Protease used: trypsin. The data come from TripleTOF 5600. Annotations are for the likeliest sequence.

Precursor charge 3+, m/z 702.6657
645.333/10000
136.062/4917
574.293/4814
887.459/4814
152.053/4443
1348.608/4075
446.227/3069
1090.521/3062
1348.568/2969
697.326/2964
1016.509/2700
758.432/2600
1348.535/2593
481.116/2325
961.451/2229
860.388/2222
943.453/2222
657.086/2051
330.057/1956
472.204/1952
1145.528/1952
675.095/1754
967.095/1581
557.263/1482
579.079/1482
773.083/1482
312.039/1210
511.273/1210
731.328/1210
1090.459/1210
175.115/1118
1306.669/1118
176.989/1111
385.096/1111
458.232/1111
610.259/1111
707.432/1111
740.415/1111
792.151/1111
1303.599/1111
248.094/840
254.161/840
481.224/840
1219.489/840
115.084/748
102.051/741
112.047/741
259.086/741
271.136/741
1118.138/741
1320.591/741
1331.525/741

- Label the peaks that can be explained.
  y4 at 446.227 | y5 at 574.293 | y6 at 645.333 | y8 at 887.459 | y9 at 1016.509 | y10 at 1145.528 | b2 at 254.161 | b7 at 697.326 | b8 at 860.388 | b9 at 961.451 | b9++ at 481.224 | b11++ at 610.259 | b12 at 1348.568 | b13++ at 731.328 | y5-NH3 at 557.263 | y7-H2O at 740.415 | b12-NH3 at 1331.525

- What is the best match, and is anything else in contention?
  RPGAEADYTEEEIAQAAER
Estimated confidence: high
Lower-ranked matches: n/a